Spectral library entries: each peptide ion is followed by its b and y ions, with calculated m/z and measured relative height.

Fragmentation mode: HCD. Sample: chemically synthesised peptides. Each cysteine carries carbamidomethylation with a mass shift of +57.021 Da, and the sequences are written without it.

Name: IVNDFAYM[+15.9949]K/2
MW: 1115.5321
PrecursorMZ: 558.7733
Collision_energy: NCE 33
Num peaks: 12
147.11 10 y1
213.16 58 b2
294.15 50 y2
327.20 5 b3
442.23 3 b4
457.21 53 y3
502.23 1 y8^2
528.25 40 y4
675.32 41 y5
790.34 26 y6
904.39 100 y7
1003.46 29 y8

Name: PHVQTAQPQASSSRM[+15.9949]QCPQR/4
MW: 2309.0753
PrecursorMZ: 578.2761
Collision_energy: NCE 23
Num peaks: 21
235.12 2 b2
282.15 2 b5^2
317.67 7 b6^2
381.70 15 b7^2
430.22 2 b8^2
462.25 4 b4
494.25 5 b9^2
516.91 100 y13^3
529.77 4 b10^2
539.75 1 y8^2
559.59 1 y14^3
560.26 1 y4
563.29 6 b5
583.26 4 y9^2
626.78 16 y10^2
634.33 16 b6
662.30 31 y11^2
726.33 7 y12^2
762.39 34 b7
774.85 80 y13^2
838.88 4 y14^2

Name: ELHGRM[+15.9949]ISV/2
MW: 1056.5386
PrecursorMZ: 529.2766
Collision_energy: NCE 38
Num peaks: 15
118.09 37 y1
205.12 73 y2
243.13 13 b2
297.16 23 b5^2
370.68 30 b6^2
380.19 53 b3
408.21 97 y7^2
427.22 3 b7^2
464.76 3 y8^2
470.74 7 b8^2
593.32 17 b5
621.34 7 y5
678.36 100 y6
740.35 10 b6
815.42 47 y7

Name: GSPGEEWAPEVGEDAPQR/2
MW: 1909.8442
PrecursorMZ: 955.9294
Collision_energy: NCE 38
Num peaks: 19
175.12 10 y1
242.11 1 b3
299.14 1 b4
400.23 15 y3
428.18 2 b5
471.27 86 y4
549.26 1 y10^2
557.22 2 b6
586.29 9 y5
715.34 2 y6
743.30 2 b7
772.36 16 y7
814.34 4 b8
871.43 18 y8
1000.47 5 y9
1097.52 100 y10
1168.56 32 y11
1354.64 15 y12
1483.68 4 y13

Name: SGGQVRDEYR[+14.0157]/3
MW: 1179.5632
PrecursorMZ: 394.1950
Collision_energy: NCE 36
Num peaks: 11
145.06 30 b2
189.13 49 y1
202.08 3 b3
352.20 77 y2
376.69 11 y5^2
426.22 26 y6^2
481.24 38 y3
490.25 11 y7^2
518.76 52 y8^2
547.27 100 y9^2
596.27 42 y4

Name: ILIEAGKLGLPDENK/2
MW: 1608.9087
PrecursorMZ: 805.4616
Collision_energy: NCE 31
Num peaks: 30
147.11 13 y1
227.18 100 b2
261.16 28 y2
340.26 19 b3
390.20 15 y3
469.30 17 b4
505.23 4 y4
535.80 2 y10^2
540.34 18 b5
571.31 10 y11^2
597.36 6 b6
602.28 96 y5
635.84 21 y12^2
692.38 58 y13^2
715.36 10 y6
725.46 10 b7
748.92 23 y14^2
772.38 48 y7
838.54 21 b8
885.47 34 y8
895.56 10 b9
1008.65 24 b10
1013.56 12 y9
1070.58 43 y10
1141.62 34 y11
1220.72 5 b12
1270.66 33 y12
1349.77 5 b13
1383.75 18 y13
1463.81 1 b14

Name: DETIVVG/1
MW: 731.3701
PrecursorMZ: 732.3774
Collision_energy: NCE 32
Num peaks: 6
175.11 3 y2
245.08 31 b2
274.18 4 y3
346.12 100 b3
459.21 40 b4
558.28 13 b5

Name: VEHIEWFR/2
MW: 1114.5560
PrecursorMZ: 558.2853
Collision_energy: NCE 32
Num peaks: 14
175.12 9 y1
229.12 6 b2
322.19 7 y2
366.18 30 b3
444.23 100 y6^2
479.26 4 b4
508.27 17 y3
508.75 12 y7^2
608.30 3 b5
637.31 57 y4
750.39 58 y5
794.38 1 b6
887.45 25 y6
1016.49 4 y7

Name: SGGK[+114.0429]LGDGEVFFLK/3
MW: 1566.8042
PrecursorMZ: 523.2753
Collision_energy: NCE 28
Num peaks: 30
145.06 29 b2
147.11 31 y1
202.08 6 b3
260.20 32 y2
277.67 8 y4^2
279.16 5 b5^2
327.20 13 y5^2
365.18 7 b7^2
393.69 5 b8^2
407.27 36 y3
444.22 26 b4
458.21 4 b9^2
477.75 7 y8^2
506.26 11 y9^2
554.33 100 y4
557.30 31 b5
562.80 4 y10^2
614.33 25 b6
653.40 79 y5
683.87 14 y11^2
712.38 18 y12^2
729.35 11 b7
740.89 13 y13^2
782.44 19 y6
786.37 8 b8
839.47 35 y7
915.42 28 b9
954.49 22 y8
1011.51 40 y9
1124.60 17 y10